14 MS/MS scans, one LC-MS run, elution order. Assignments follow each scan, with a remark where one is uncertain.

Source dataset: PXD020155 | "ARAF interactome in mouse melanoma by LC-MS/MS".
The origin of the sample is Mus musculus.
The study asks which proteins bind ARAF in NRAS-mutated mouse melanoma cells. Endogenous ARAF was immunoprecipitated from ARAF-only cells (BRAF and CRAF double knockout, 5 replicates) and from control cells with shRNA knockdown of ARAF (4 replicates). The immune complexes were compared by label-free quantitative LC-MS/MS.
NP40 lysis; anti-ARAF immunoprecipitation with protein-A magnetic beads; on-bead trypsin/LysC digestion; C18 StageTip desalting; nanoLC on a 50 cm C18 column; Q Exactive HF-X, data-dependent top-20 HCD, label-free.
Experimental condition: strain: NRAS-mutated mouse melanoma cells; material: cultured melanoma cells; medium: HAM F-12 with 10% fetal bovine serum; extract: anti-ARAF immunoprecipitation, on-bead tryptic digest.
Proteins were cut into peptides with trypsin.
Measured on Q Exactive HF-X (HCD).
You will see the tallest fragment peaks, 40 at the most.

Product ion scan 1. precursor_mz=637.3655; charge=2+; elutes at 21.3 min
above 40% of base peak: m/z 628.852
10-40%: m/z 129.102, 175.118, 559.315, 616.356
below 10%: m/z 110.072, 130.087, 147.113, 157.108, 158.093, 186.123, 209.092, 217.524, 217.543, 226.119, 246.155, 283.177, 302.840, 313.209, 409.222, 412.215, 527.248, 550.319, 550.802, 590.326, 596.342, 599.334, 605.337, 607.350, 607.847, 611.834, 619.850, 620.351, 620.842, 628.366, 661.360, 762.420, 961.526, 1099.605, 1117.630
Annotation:
m/z 157.108: y1-H2O
m/z 158.093: y1-NH3
m/z 175.118: y1
m/z 313.209: b2
m/z 550.319: b11^2+
m/z 550.802: y11-NH3^2+
m/z 559.315: y11^2+
m/z 596.342: y5
m/z 628.366: parent-H2O^2+
m/z 628.852: parent-NH3^2+
m/z 661.360: b7-NH3
m/z 961.526: y10
m/z 1099.605: b11
m/z 1117.630: y11
Candidate: RRGGPPGPPINR - 90%
Explained intensity: 57%
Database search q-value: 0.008
Protein: Eukaryotic translation initiation factor 4 gamma 1 (Eif4g1, Q6NZJ6)
Protein's organism: Mus musculus
Observed mass: 1272.716 Da

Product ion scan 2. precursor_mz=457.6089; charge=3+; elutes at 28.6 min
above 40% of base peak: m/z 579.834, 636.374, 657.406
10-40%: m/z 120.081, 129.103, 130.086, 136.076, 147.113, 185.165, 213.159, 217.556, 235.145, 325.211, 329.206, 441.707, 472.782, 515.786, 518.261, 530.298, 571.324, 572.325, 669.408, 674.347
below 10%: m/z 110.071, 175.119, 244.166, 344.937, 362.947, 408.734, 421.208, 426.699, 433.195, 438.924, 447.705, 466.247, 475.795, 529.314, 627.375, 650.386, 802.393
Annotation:
m/z 129.103: y1-H2O
m/z 130.086: y1-NH3
m/z 147.113: y1
m/z 185.165: a2
m/z 213.159: b2
m/z 472.782: y8^2+
m/z 530.298: y9^2+
m/z 571.324: y10-NH3^2+
m/z 579.834: y10^2+
m/z 627.375: y11-H2O^2+
m/z 636.374: y11^2+
Candidate: VLVDVERGRTVK - 90%
Explained intensity: 46%
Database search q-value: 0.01
Protein: U1 small nuclear ribonucleoprotein 70 kDa (Snrnp70, Q62376)
Protein's organism: Mus musculus
Observed mass: 1369.805 Da

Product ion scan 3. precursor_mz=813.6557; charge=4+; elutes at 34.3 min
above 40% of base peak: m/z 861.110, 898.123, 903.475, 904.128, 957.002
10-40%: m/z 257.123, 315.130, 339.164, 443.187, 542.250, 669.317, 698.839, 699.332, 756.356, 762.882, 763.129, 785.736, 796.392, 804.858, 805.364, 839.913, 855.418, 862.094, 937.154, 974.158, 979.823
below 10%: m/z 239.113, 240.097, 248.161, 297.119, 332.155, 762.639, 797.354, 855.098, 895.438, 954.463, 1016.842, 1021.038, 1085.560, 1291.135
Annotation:
m/z 248.161: y2
m/z 257.123: QQ internal
m/z 297.119: b3-H2O
m/z 315.130: b3
m/z 443.187: b4
m/z 542.250: b5
m/z 669.317: PEGQEK internal
m/z 785.736: y22^3+
m/z 861.110: y24^3+
m/z 903.475: y8
m/z 904.128: y25^3+
m/z 937.154: y26^3+
m/z 957.002: y18^2+
m/z 979.823: y27^3+
m/z 1021.038: y19^2+
m/z 1085.560: y20^2+
m/z 1291.135: y24^2+
Candidate: DAQQVEPEGQEKPSPAVVRSTDPETAKETK - 90%
Explained intensity: 55%
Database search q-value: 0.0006
Protein: Protein PRRC2C (Prrc2c, Q3TLH4)
Protein's organism: Mus musculus
Observed mass: 3250.594 Da

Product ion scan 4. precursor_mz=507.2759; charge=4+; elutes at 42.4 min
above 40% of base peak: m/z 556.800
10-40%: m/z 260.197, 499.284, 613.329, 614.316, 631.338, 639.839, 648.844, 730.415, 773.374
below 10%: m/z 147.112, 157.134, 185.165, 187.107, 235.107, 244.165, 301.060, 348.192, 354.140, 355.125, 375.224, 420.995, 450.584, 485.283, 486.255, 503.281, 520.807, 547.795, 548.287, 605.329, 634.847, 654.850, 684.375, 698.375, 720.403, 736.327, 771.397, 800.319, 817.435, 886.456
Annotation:
m/z 147.112: y1
m/z 187.107: SV internal
m/z 260.197: y2
m/z 375.224: y3
m/z 486.255: y4-NH3
m/z 499.284: b8^2+
m/z 503.281: y4
m/z 547.795: b9-H2O^2+
m/z 548.287: b9-NH3^2+
m/z 556.800: b9^2+
m/z 605.329: b10^2+
m/z 613.329: y5-H2O
m/z 614.316: y5-NH3
m/z 631.338: y5
m/z 639.839: b11-H2O^2+
m/z 648.844: b11^2+
m/z 698.375: b12^2+
m/z 730.415: y6
m/z 817.435: y7
Candidate: RLIGRTWNDPSVQQDIK - 99%
Explained intensity: 73%
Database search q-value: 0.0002
Protein: Endoplasmic reticulum chaperone BiP (Hspa5, P20029)
Protein's organism: Mus musculus
Observed mass: 2025.074 Da

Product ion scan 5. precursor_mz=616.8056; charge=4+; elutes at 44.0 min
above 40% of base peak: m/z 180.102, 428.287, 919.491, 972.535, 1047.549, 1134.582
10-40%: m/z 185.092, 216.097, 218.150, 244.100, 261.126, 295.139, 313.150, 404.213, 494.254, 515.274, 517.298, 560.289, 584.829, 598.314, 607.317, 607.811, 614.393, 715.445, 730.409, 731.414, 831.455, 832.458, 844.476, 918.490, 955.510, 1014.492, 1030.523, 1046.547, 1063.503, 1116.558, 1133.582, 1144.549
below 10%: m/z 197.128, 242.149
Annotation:
m/z 242.149: b2
m/z 1063.503: y19^2+
Candidate: LQPSSTSESMDQLLSKNREGEK - 60% or other - 40%
Observed mass: 2463.193 Da

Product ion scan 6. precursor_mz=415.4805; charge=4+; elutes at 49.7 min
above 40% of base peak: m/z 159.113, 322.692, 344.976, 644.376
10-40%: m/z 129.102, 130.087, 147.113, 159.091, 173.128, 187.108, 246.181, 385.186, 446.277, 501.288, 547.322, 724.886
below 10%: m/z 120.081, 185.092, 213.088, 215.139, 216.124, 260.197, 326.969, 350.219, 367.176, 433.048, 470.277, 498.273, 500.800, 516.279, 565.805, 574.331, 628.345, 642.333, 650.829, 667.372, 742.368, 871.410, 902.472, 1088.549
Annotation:
m/z 120.081: F immonium
m/z 129.102: y1-H2O
m/z 130.087: y1-NH3
m/z 147.113: y1
m/z 159.091: W immonium
m/z 246.181: y2
m/z 500.800: y8^2+
m/z 574.331: y9^2+
m/z 667.372: y10^2+
m/z 724.886: y11^2+
Candidate: IPDWFLNRQKDVK - 99%
Explained intensity: 19%
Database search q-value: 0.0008
Observed mass: 1657.893 Da

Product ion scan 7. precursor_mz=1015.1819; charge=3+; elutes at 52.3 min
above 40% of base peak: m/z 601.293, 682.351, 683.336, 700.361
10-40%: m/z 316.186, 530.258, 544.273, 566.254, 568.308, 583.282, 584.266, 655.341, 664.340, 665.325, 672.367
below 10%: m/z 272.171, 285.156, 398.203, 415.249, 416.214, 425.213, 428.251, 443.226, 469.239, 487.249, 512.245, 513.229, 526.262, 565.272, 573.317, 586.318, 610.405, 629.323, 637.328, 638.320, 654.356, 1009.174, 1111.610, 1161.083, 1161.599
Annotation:
m/z 272.171: y2
m/z 610.405: y5
m/z 1009.174: parent-H2O^3+
m/z 1111.610: y10
Candidate: DVIEEHGPSEKAINGPTSASGDEIPKLPR - 60% or other - 40%
Observed mass: 3042.524 Da

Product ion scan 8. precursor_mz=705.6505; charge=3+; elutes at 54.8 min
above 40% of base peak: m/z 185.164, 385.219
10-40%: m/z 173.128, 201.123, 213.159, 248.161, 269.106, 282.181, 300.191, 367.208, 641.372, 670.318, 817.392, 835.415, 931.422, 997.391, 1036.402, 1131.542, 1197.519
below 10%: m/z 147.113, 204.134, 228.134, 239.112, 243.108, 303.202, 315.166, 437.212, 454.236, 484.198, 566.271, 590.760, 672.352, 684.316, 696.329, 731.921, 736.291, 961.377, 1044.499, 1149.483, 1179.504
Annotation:
m/z 147.113: y1
m/z 204.134: y2
m/z 303.202: y3
m/z 684.316: parent-CH4SO^3+
m/z 835.415: y8
m/z 1036.402: b8
m/z 1149.483: b9
Candidate: (pyro)-QFRTEM(ox)EDLMSSKDDVGK - 90%
Explained intensity: 9%
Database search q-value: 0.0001
Protein: Myosin-9 (Myh9, Q8VDD5)
Protein's organism: Mus musculus
Observed mass: 2113.930 Da

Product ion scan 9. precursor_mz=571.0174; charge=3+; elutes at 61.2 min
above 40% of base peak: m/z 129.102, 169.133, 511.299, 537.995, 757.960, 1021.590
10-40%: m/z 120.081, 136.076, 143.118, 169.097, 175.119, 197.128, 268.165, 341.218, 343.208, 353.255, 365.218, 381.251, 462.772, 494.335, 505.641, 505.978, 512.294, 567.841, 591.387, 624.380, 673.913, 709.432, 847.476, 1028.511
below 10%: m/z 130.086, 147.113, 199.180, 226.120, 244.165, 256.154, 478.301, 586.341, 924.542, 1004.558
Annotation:
m/z 169.097: PA internal
m/z 169.133: a2
m/z 175.119: y1
m/z 197.128: b2
m/z 268.165: PAV internal
m/z 343.208: y6^2+
m/z 365.218: b4
m/z 381.251: PAVI internal
m/z 462.772: y9^2+
m/z 478.301: PPAVI internal
m/z 494.335: PAVII internal
m/z 505.641: y15^3+
m/z 505.978: y15^3+ isotope
m/z 511.299: y10^2+
m/z 537.995: y16^3+
m/z 567.841: y11^2+
m/z 591.387: PPAVII internal
m/z 624.380: y12^2+
m/z 673.913: y13^2+
m/z 709.432: y14^2+
m/z 757.960: y15^2+
m/z 924.542: y9
m/z 1004.558: y10-NH3
m/z 1021.590: y10
Candidate: VPPAVIIPPAAPLSGRR - 99%
Explained intensity: 73%
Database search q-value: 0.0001
Protein: Serine/threonine-protein kinase WNK1 (Wnk1, P83741)
Protein's organism: Mus musculus
Observed mass: 1710.030 Da

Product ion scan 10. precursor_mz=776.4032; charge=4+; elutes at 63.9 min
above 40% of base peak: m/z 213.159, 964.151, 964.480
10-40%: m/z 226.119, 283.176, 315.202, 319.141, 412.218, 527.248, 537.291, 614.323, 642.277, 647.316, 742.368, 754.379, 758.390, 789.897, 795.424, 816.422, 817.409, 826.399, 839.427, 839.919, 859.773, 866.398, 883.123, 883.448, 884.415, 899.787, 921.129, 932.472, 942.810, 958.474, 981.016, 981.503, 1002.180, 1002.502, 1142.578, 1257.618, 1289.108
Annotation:
m/z 213.159: b2
m/z 315.202: y3
m/z 537.291: y10^2+
m/z 754.379: y14^2+
m/z 789.897: y15^2+
m/z 816.422: y24^3+
m/z 839.427: y16^2+
m/z 883.123: y26^3+
m/z 921.129: y27^3+
m/z 932.472: y18^2+
m/z 964.151: y28^3+
m/z 964.480: y28^3+ isotope
m/z 981.016: y19^2+
m/z 1142.578: b11
Candidate: VLENAEGARTTPSVVAFTADGERLVGM(ox)PAK - 90%
Explained intensity: 45%
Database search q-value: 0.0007
Protein: Stress-70 protein, mitochondrial (Hspa9, P38647)
Protein's organism: Mus musculus
Observed mass: 3101.584 Da

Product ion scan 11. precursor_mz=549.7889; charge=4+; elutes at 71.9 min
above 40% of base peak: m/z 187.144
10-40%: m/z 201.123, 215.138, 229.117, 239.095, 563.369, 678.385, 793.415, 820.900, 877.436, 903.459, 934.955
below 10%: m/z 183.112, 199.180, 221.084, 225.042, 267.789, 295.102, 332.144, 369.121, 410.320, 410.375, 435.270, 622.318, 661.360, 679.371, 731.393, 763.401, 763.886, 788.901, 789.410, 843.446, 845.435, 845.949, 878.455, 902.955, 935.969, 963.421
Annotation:
m/z 187.144: a2
m/z 201.123: LD-CO internal
m/z 215.138: b2
m/z 229.117: LD internal
m/z 563.369: y4
m/z 661.360: y5-NH3
m/z 678.385: y5
m/z 731.393: y12-CH4SO^2+
m/z 763.401: y12^2+
m/z 788.901: y13-CH4SO^2+
m/z 789.410: y13-CH4SO^2+ isotope
m/z 793.415: y6
m/z 820.900: y13^2+
m/z 877.436: y14^2+
m/z 902.955: y15-CH4SO^2+
m/z 903.459: y15-CH4SO^2+ isotope
m/z 934.955: y15^2+
Candidate: TLLDIDNTRM(ox)TLDDFRIK - 90%
Explained intensity: 71%
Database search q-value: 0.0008
Protein: Keratin, type I cytoskeletal 9 (KRT9, P35527)
Protein's organism: Homo sapiens
Observed mass: 2195.126 Da

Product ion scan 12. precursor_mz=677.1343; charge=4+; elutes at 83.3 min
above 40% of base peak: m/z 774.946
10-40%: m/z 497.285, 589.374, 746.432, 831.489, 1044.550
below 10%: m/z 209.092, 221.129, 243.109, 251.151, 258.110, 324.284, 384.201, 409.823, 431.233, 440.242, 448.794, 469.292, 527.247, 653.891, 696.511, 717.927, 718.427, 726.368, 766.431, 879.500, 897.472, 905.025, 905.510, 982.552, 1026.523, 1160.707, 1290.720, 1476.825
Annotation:
m/z 243.109: GGQ internal
m/z 251.151: HL internal
m/z 258.110: QE internal
m/z 384.201: b3
m/z 440.242: b8-H2O^2+
m/z 448.794: y7^2+
m/z 469.292: a4
m/z 497.285: b4
m/z 589.374: y10^2+
m/z 653.891: y11^2+
m/z 717.927: y12^2+
m/z 718.427: y12^2+ isotope
m/z 746.432: y13^2+
m/z 766.431: y14-NH3^2+
m/z 774.946: y14^2+
m/z 831.489: y15^2+
m/z 897.472: b8
m/z 905.025: y16^2+
m/z 1026.523: b9-H2O
m/z 1044.550: b9
m/z 1160.707: y10-NH3
Candidate: VFHLPTTTFIGGQEPALPLREIIR - 90%
Explained intensity: 86%
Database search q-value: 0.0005
Protein: 2-oxoglutarate dehydrogenase complex component E1 (Ogdh, Q60597)
Protein's organism: Mus musculus
Observed mass: 2704.508 Da

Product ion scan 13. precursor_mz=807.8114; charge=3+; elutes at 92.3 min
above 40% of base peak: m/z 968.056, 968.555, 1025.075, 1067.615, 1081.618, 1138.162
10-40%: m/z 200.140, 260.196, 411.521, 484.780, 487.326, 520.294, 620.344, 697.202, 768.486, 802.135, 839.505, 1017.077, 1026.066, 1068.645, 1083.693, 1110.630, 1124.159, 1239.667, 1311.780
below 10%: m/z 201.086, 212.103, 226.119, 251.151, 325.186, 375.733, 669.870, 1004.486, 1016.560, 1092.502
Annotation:
m/z 201.086: AE internal
m/z 260.196: y2
m/z 375.733: b7-H2O^2+
m/z 484.780: b9^2+
m/z 487.326: y4
m/z 520.294: b10^2+
m/z 620.344: b12^2+
m/z 669.870: b13^2+
m/z 768.486: b7
m/z 802.135: parent-NH3^3+
m/z 839.505: b8
m/z 968.056: b18^2+
m/z 968.555: b9
m/z 1016.560: b19-NH3^2+
m/z 1025.075: b19^2+
m/z 1081.618: b20^2+
m/z 1083.693: y9
m/z 1110.630: b11
m/z 1124.159: y21-H2O^2+
m/z 1138.162: b21^2+
m/z 1239.667: b12
m/z 1311.780: y11
Candidate: RQVLLSAAEAAEVILRVDNIIK - 99%
Explained intensity: 75%
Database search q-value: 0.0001
Protein: T-complex protein 1 subunit beta (Cct2, P80314)
Protein's organism: Mus musculus
Observed mass: 2420.412 Da

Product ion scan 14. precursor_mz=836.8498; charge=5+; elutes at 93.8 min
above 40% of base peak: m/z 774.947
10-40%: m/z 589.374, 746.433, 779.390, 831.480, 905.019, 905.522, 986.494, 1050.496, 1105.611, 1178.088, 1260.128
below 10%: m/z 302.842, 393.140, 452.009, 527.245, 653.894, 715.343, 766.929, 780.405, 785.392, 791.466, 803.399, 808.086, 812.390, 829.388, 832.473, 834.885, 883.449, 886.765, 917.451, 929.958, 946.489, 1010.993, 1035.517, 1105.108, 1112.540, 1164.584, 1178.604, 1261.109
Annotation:
m/z 589.374: y10^2+
m/z 653.894: y11^2+
m/z 746.433: y13^2+
m/z 774.947: y14^2+
m/z 779.390: b14-NH3^2+
m/z 831.480: y15^2+
m/z 905.019: y16^2+
m/z 905.522: y16^2+ isotope
m/z 917.451: b8
m/z 929.958: b16^2+
m/z 986.494: b17^2+
m/z 1105.108: y20^2+
m/z 1105.611: y20^2+ isotope
m/z 1178.088: b21-NH3^2+
m/z 1260.128: b22^2+
Candidate: LGFYGLHESDLDKVFHLPTTTFIGGQEPALPLREIIR - 90%
Explained intensity: 63%
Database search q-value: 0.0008
Protein: 2-oxoglutarate dehydrogenase complex component E1 (Ogdh, Q60597)
Protein's organism: Mus musculus
Observed mass: 4179.213 Da